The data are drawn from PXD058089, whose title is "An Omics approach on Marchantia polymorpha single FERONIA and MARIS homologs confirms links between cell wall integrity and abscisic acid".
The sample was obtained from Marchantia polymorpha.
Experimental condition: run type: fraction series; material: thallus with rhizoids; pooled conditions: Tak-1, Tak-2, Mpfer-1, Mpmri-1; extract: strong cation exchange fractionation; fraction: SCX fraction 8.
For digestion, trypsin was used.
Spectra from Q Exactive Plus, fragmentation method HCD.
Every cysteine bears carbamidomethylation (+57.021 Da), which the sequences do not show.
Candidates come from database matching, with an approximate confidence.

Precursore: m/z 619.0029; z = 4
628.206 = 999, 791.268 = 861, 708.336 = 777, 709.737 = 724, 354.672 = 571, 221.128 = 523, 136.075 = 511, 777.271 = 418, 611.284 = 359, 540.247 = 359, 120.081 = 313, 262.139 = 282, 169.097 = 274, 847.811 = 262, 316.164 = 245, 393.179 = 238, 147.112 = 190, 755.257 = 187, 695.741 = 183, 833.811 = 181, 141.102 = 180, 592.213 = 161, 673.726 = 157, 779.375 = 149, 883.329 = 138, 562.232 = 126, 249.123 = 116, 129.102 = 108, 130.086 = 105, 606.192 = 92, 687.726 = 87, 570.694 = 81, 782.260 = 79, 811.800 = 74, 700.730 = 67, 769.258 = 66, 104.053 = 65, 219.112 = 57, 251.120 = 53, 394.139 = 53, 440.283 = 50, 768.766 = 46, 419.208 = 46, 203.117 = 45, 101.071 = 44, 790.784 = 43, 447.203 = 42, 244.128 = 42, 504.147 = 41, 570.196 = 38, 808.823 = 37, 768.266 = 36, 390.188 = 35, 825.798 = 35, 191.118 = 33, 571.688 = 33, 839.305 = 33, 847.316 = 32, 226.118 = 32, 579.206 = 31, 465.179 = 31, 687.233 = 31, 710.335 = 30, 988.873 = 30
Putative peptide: TFTFDNMMNDYYIAPAFMDK with a calcium ion in place of two protons (+37.947 Da); the site is not settled, 0.90
What each peak is:
| m/z | ion |
|---|---|
| 147.112 | y1 +K |
| 262.139 | y2 +D |
| 393.179 | y3 +M |
| 540.247 | y4 +F |
| 611.284 | y5 +A |
| 708.336 | y6 +P |
| 354.672 | y6^2 |
| 779.375 | y7 +A |
| 390.188 | y7^2 |
| 808.823 | y13^2 |
| 988.873 | y16^2 +DNM |
| 249.123 | b2 +TF |
| 129.102 | y1-H2O |
| 130.086 | y1-NH3 |
| 244.128 | y2-H2O |
| 221.128 | a2 |
| 141.102 | AP-CO internal |
| 169.097 | AP internal |
| 191.118 | AF-CO internal |
| 219.112 | AF internal |
| 316.164 | PAF internal |
| 394.139 | FMD internal |
| 447.203 | PAFM internal |
| 465.179 | AFMD internal |
| 562.232 | PAFMD internal |
| 104.053 | immonium M |
| 120.081 | immonium F |
| 136.075 | immonium Y |